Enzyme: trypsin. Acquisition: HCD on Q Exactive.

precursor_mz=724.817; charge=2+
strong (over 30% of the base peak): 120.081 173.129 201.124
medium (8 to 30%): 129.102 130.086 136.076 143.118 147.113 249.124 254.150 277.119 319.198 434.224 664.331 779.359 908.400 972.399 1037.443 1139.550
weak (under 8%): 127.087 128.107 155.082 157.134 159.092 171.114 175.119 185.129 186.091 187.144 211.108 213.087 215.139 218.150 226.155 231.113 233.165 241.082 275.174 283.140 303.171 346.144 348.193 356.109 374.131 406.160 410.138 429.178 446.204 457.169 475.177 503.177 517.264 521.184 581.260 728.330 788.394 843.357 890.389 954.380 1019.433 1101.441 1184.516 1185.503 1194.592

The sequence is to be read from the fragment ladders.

At charge 2+, a precursor m/z of 724.817 gives a neutral mass of 1447.619 Da.

y series, read from the C-terminus, starting from water plus a proton (19.018):
y1 147.113: +128.095 = K
y2 218.150: +71.037 = A
y3 319.198: +101.048 = T
y4 434.224: +115.026 = D
y5 581.260: +147.036 = M(+15.99)
y6 728.330: +147.070 = F
y7 843.357: +115.027 = D
y8 972.399: +129.042 = E
y9 1101.441: +129.042 = E
Going from the last y ion to the whole peptide (MH+): 347.19 = an unassigned stretch

In the b series, reading runs from the N-terminus and begins at a proton (1.007):
b2 201.124: +200.117 = tentatively L/I + S, or T + V, order unknown
b3 348.193: +147.069 = F

That gives <gap 200.117>FEEDFM[Oxidation]DTAK; these steps do not settle the rest.

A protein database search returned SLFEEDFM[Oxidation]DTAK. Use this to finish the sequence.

SL accounts for the 200.117 gap (calc. 200.116).
Total: 1447.618 Da calculated, 1447.619 Da from the precursor.

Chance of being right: 99%
What each peak is:
ion	m/z
imm F	120.081
y1-H2O	129.102
y1-NH3	130.086
y1	147.113
a2	173.129
b2	201.124
y2	218.150
internal-FE-CO	249.124
internal-FE	277.119
y3	319.198
b3	348.193
internal-FEE	406.160
internal-DFM[Oxidation]	410.138
y4	434.224
y5-CH4SO	517.264
y5	581.260
y6-CH4SO	664.331
y6	728.330
y7-CH4SO	779.359
y7	843.357
y8-CH4SO	908.400
y8	972.399
y9-CH4SO	1037.443
y9	1101.441
y10-CH4SO	1184.516